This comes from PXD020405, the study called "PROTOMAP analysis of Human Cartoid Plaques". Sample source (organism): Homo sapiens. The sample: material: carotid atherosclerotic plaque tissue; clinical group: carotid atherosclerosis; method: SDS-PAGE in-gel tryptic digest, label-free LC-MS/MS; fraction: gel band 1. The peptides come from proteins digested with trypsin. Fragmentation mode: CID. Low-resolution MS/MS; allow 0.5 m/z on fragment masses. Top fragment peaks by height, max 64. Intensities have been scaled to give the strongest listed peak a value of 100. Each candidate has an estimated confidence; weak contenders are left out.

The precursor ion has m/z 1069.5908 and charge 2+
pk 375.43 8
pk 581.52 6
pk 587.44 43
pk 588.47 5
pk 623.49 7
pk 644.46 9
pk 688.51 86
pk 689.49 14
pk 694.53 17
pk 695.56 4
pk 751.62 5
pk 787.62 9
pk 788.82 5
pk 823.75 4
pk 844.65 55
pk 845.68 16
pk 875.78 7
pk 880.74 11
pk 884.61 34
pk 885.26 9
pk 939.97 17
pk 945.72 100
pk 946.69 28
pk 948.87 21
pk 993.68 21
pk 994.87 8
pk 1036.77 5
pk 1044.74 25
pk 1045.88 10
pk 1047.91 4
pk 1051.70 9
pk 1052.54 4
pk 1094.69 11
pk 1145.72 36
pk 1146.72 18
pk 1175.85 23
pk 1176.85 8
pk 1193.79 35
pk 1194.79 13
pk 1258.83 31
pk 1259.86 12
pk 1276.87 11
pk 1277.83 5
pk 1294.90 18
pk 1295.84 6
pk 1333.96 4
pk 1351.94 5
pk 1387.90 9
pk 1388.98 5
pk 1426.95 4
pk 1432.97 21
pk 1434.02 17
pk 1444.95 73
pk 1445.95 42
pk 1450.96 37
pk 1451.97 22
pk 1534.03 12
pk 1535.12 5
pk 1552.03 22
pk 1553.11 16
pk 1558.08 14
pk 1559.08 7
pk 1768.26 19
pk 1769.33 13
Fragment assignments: 375.43 (y3), 587.44 (y5), 688.51 (y6), 787.62 (y7), 844.65 (y8), 945.72 (y9), 1044.74 (y10), 1145.72 (y11), 1258.83 (y12), 1387.90 (y13), 1444.95 (y14), 1558.08 (y15), 1768.26 (y17), 884.61 (y17++), 948.87 (y18++), 581.52 (b5), 694.53 (b6), 751.62 (b7), 880.74 (b8), 993.68 (b9), 1094.69 (b10), 1193.79 (b11), 1294.90 (b12), 1351.94 (b13), 1450.96 (b14), 1552.03 (b15), 1426.95 (y14-H2O), 875.78 (y17-H2O++), 1175.85 (b11-H2O), 1276.87 (b12-H2O), 1333.96 (b13-H2O), 1432.97 (b14-H2O), 1534.03 (b15-H2O), 588.47 (y5 isotope), 689.49 (y6 isotope), 695.56 (b6 isotope), 845.68 (y8 isotope), 946.69 (y9 isotope), 994.87 (b9 isotope), 1045.88 (y10 isotope), 1146.72 (y11 isotope), 1194.79 (b11 isotope), 1259.86 (y12 isotope), 1295.84 (b12 isotope), 1388.98 (y13 isotope), 1434.02 (b14-H2O isotope), 1445.95 (y14 isotope), 1451.97 (b14 isotope), 1553.11 (b15 isotope), 1559.08 (y15 isotope), 1769.33 (y17 isotope)
Peptide matches:
  LEQPLLGELTVTGVTPDSLR, 99%
Molecular formula: C94H160N24O32; Calculated mass: 2137.1630 Da; Mass error: +1.9 ppm; Matched intensity: 92%; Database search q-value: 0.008; From protein: Tenascin-X (TNXB, P22105); Location: 1259-1278; Taxon: Homo sapiens; Observed mass: 2137.167 Da